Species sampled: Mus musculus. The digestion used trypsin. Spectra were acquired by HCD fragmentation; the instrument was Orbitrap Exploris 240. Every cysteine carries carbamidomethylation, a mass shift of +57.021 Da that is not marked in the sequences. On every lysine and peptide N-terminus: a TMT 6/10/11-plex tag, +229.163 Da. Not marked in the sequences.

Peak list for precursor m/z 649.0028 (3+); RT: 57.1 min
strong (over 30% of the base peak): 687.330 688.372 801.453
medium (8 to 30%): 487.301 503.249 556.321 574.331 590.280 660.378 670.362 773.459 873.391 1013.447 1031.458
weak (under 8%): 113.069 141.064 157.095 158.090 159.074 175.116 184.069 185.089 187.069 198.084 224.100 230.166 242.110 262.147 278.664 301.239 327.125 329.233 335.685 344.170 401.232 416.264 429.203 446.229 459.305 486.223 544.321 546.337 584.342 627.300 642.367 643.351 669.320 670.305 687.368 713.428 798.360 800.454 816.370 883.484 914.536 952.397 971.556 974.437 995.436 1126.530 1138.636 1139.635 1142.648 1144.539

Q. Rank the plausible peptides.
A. VSASNILGTGEPSGPSSR
Estimated probability: 99%

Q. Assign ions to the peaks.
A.
b_5 688.372
y_7 687.330
b_6 801.453
y_11 1031.458
b_4 574.331
y_6 590.280
y_9 873.391
a_5 660.378
a_6 773.459
b_3 487.301
y_5 503.249
b_5-H2O 670.362
b_4-H2O 556.321
y_11-H2O 1013.447
y_7-NH3 670.305
y_1 175.116
y_7 2+ 344.170
y_12 1144.539
b_7 914.536
y_10 974.437
cleaved tag 230.166
b_2 416.264
b_1 329.233
y_7-H2O 669.320
int(SA) 159.074
y_8 816.370
y_4 446.229
y_5-NH3 486.223
y_4-NH3 429.203
int(GE) 187.069
y_12-H2O 1126.530
b_8 971.556
int(SA-H2O) 141.064
int(PS-CO) 157.095
int(PSG) 242.110
int(PS) 185.089
a_1 301.239
a_3 459.305
y_1-NH3 158.090
y_8-H2O 798.360
int(PSG-H2O) 224.100
a_4 546.337
y_2 262.147

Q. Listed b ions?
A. b1, b2, b3, b4, b5, b6, b7 and b8.

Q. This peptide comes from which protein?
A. Contactin-2 (Cntn2, Q61330), residues 687 to 704.

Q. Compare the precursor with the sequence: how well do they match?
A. The m/z calculates to 649.0111, so the error is -12.8 ppm.

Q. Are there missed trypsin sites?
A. Zero missed sites.